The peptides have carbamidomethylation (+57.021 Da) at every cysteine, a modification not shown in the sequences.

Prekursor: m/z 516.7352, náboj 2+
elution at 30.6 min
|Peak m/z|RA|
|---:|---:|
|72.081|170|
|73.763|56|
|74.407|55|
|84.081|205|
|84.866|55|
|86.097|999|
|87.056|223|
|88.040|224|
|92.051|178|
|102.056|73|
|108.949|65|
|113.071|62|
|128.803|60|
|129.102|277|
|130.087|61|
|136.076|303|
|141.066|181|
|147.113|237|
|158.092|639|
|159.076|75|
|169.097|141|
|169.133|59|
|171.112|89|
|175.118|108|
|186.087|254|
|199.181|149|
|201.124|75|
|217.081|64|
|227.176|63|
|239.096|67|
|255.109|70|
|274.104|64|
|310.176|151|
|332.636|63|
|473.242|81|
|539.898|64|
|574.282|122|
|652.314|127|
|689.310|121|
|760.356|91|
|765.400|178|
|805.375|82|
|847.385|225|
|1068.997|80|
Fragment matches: 147.113 [y1 +K], 310.176 [y2 +Y], 473.242 [y3 +Y], 574.282 [y4 +T], 689.310 [y5 +D], 760.356 [y6 +A], 847.385 [y7 +S], 186.087 [b2 +NA], 129.102 [y1-18], 130.087 [y1-17], 255.109 [b3-18], 87.056 [a1], 158.092 [a2], 274.104 [internal SAD], 84.081 [Imm-K-17], 88.040 [Imm-D], 136.076 [Imm-Y]
First choice: NASADTYYK - very high, 99%
Modifications: none
Chemical formula: C45H65N11O17
Monoisotopic mass: 1031.4560 Da
Matched intensity: 49%
Cleavages seen: 7 of 8
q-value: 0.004
Specificity: one end was not made by the enzyme
Residues whose order the peaks leave open: N1-A2

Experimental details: Metaproteomics of free-living bacterioplankton (0.2–3 µm) during a North Sea spring phytoplankton bloom, sampled at 7 am and 9 pm on three consecutive days to resolve semi-diurnal changes, plus single morning samples six days before and four days after to capture longer-term changes. Each filter was analysed in replicate by gel fractionation LC-MS/MS. Sample details: organism: bacterioplankton community (unclassified bacteria); material: seawater, 0.2-3 µm filter fraction (free-living bacteria); setting: coastal North Sea, 1 m depth, spring phytoplankton bloom; time: sampling day 7; time of day: 9 pm (late); fraction: gel slice 20. The proteins had been digested by trypsin. How were the spectra acquired? On Q Exactive, using HCD.